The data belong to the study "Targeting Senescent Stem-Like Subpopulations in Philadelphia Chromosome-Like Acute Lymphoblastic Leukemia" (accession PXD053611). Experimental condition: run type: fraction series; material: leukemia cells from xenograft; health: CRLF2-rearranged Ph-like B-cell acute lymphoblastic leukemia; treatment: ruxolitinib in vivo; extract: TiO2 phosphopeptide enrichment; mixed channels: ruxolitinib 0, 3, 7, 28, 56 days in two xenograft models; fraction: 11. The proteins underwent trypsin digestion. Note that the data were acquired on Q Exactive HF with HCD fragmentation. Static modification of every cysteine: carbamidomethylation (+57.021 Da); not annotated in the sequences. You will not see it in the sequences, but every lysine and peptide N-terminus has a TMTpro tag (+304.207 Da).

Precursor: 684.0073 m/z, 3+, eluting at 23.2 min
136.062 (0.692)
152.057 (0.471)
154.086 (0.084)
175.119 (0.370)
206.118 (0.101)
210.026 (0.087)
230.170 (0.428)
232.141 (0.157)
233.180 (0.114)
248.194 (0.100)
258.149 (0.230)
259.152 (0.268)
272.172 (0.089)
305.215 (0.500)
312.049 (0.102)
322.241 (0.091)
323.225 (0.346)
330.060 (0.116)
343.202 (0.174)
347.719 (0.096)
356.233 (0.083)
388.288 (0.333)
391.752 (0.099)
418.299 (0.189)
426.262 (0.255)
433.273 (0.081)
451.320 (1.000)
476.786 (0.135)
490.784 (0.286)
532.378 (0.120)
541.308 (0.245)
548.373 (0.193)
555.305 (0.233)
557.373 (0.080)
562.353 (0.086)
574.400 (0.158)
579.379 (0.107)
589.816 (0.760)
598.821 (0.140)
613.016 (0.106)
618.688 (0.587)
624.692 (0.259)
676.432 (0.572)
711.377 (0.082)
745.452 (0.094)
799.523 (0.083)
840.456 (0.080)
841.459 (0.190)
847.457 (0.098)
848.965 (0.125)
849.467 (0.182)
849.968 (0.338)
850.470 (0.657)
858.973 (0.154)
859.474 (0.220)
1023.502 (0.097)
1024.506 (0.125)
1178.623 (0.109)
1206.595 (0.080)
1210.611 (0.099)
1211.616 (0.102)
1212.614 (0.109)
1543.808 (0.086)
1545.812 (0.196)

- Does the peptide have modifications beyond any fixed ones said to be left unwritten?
  Yes. The peptide carries the following: phosphorylation on S5 and phosphorylation on S8.

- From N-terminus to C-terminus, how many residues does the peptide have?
  11 residues.

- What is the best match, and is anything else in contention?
  LRHAS[+79.9663]EES[+79.9663]PQK [high, 99%]

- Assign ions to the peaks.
  intact tag: 305.22
b3-NH3²⁺: 347.72
b3²⁺: 356.23
b4²⁺: 391.75
b1: 418.30
b5-H3PO4²⁺: 426.26
y1: 451.32
b6-H3PO4²⁺: 490.78
b7-H3PO4²⁺: 555.31
b2-NH3: 557.37
y2-NH3: 562.35
b2: 574.40
y2: 579.38
y3: 676.43
y4-H3PO4: 745.45

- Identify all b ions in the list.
  b1, b2, b3 and b4.

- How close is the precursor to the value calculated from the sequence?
  Calculated m/z: 684.0054; error: +2.8 ppm.

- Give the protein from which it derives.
  Structure-specific endonuclease subunit SLX4 (Slx4, Q6P1D7), residues 50 to 60.

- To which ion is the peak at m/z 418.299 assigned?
  m/z 418.299 is b1: the first residue (L), charge 1+.